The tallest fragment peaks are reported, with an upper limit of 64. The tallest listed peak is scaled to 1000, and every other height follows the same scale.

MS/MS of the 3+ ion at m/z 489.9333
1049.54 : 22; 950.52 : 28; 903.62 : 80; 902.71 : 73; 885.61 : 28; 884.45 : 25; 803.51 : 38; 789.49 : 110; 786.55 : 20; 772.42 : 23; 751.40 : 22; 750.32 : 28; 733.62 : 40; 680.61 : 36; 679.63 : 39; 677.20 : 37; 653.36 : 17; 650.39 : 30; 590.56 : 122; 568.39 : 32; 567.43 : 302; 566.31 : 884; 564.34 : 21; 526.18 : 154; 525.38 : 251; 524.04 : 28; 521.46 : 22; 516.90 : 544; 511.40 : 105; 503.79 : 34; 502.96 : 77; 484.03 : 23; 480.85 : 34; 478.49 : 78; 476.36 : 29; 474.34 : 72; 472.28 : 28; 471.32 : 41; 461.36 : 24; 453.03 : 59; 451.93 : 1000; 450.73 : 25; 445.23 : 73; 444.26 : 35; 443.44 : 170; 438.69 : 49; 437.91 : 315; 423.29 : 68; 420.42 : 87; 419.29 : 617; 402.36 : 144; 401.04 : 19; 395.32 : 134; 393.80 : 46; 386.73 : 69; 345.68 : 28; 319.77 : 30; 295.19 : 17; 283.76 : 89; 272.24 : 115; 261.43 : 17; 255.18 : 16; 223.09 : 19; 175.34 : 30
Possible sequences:
1) GGAVHVPGNLFFPR, very strong
PTMs: none
Formula: C69H102N20O16
Share of listed intensity explained: 57%
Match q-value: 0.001
From protein: Inosineuridine preferring nucleoside hydrolase family protein (ACA1_101060, L8GG65)
Taxon: Acanthamoeba castellanii
Cleavage: one end was not made by the enzyme
Matched peaks: {"y2": 272.24, "y3": 419.29, "y4": 566.31, "y4++": 283.76, "y8++": 474.34, "y9++": 524.04, "b6": 521.46, "b9": 789.49, "b10++": 451.93, "b11": 1049.54, "b11++": 525.38, "y3-NH3": 402.36, "b9-NH3": 772.42, "b9++ or y10+++": 395.32, "y3 isotope": 420.42, "y4 isotope": 567.43}

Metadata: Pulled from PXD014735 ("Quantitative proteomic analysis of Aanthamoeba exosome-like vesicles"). The sample was taken from Acanthamoeba castellanii. Conditions of this sample: strain: ATCC 30010; material: extracellular vesicles from culture supernatant; medium: PYG medium (proteose peptone yeast extract glucose); extract: exosome-like vesicle protein, trypsin digest, desalted. Proteolytic enzyme: trypsin. Acquired on LTQ Orbitrap with CID. Fragment m/z values are accurate only to about 0.5.